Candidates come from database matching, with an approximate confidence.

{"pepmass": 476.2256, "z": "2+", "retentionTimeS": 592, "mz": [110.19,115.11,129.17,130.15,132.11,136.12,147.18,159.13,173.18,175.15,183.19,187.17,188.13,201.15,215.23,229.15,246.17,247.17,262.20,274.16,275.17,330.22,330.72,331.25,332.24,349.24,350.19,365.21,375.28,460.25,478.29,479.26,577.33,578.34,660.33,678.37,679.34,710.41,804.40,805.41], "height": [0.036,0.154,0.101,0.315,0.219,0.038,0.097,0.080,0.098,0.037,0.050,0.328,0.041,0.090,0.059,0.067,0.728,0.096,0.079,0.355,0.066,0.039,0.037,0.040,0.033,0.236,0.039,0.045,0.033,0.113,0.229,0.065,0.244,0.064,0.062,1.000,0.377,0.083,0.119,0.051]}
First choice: SWTVESDK (high)
Modified residues: none
Precursor error: +2.2 ppm
Matched intensity: 72%
Bonds covered: 6 of 7
Source protein: Biofilm-associated protein (Nmar_1399, A9A3N3)
Species: Nitrosopumilus maritimus
Precursor neutral mass: 950.437 Da
Stretches of unproven order: S1-W2
Fragment ions: 678.37 = y(6), 246.17 = a(2), 679.34 = y(6) iso1, 274.16 = b(2), 130.15 = y(1)-17, 577.33 = y(5), 349.24 = y(3), 478.29 = y(4), 460.25 = y(4)-18, 129.17 = y(1)-18, 147.18 = y(1), 159.13 = imm W, 262.20 = y(2), 479.26 = y(4) iso1, 578.34 = y(5) iso1, 660.33 = y(6)-18, 805.41 = b(7), 331.25 = y(3)-18, 350.19 = y(3) iso1, 330.72 = y(6)-18^2, 375.28 = b(3)

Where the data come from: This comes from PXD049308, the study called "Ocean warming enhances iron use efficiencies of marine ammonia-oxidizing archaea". Origin (species): Nitrosopumilus maritimus SCM1. Digestion of the proteins employed trypsin. The instrument in this experiment was Orbitrap Fusion. MS2 resolution: low (0.5 m/z tolerance).